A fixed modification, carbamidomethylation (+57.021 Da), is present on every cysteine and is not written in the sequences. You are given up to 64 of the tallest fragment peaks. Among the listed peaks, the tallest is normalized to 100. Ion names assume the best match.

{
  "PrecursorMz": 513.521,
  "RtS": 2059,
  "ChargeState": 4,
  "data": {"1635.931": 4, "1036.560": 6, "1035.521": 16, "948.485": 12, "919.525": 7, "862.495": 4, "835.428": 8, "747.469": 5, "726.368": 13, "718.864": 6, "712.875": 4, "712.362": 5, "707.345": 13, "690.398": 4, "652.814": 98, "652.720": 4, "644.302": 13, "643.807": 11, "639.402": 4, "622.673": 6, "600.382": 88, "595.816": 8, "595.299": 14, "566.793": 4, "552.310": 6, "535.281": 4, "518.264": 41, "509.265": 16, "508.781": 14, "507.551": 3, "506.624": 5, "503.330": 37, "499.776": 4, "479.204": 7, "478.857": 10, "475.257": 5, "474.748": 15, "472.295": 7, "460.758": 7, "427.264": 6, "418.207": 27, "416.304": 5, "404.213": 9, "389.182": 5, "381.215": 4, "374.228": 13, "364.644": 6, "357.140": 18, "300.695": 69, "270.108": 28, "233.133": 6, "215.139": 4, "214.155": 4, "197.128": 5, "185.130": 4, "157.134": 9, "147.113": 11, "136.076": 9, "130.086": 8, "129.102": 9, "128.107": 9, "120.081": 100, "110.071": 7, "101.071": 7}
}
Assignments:
y1 147.113
y4 503.330
y5 600.382
y5 2+ 300.695
y6 2+ 374.228
y9 2+ 508.781
b5 707.345
b6 2+ 418.207
b7 948.485
b7 2+ 474.748
b8 1035.521
b8 2+ 518.264
b9 2+ 566.793
b10 2+ 595.299
b11 2+ 652.814
y1-H2O 129.102
y1-NH3 130.086
y9-H2O 2+ 499.776
b11-H2O 2+ 643.807
b11-NH3 2+ 644.302
a1 128.107
prec-NH3 4+ 509.265
int. PGD 270.108
int. SPGD 357.140
Q immonium 101.071
H immonium 110.071
F immonium 120.081
Candidate: [Acetyl]-IEREHQISPGDFPSLRK
Posterior probability: 0.99
Other candidates: -
Modified residues: acetylation on the N-terminus | Explained intensity: 77% | Source protein: EH domain-containing protein 1 (EHD1, Q9H4M9) | Species: Homo sapiens | Measured neutral mass: 2050.055 Da | Order not fixed by the main ion series: I1-H5, S14-R16

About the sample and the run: Taxon: Homo sapiens. The proteins underwent trypsin digestion. Tandem mass spectra were obtained by HCD.